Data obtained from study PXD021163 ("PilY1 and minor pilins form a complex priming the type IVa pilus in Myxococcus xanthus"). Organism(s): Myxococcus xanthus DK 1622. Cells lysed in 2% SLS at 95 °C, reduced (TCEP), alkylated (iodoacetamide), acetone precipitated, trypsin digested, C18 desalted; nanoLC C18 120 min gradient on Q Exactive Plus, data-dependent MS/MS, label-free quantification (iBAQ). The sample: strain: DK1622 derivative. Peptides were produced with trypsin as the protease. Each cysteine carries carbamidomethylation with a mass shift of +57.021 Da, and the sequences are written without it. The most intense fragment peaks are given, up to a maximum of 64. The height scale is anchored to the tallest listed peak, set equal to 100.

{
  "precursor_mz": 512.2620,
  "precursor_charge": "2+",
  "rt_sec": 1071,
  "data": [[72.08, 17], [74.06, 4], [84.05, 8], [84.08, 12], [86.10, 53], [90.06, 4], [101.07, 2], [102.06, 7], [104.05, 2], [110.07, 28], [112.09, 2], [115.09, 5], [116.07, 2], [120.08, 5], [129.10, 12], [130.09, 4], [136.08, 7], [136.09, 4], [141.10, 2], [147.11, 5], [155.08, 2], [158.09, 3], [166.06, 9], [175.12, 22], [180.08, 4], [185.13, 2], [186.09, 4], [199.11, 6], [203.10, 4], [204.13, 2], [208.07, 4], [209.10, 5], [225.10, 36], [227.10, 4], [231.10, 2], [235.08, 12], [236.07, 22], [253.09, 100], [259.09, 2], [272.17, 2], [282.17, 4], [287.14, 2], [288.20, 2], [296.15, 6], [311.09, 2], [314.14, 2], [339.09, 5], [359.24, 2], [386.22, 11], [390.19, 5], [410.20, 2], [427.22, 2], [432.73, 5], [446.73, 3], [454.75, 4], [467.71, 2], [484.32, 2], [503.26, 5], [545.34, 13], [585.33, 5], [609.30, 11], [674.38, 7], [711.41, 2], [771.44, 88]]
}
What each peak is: y1 +R at 175.12, y5 at 545.34, y6 +E at 674.38, y7 +P at 771.44, y7++ at 386.22, y8++ +H at 454.75, b2 +DH at 253.09, y1-NH3 at 158.09, b2-H2O at 235.08, a2 at 225.10, precursor-H2O++ at 503.26, PE-CO internal at 199.11, PE internal at 227.10, PES internal at 314.14, PESL internal at 427.22, immonium E-H2O at 84.05, immonium L/I at 86.10, immonium E at 102.06, immonium H at 110.07, immonium R-NH3 at 112.09
Top candidate: DHPESLLGR
Posterior probability: 0.98
Modifications: none
Formula: C43H70N14O15
Precursor error: -4.9 ppm
Intensity explained: 66%
Bonds covered: 5 of 8
Measured neutral mass: 1022.509 Da
Residues the ladder does not order: S5-G8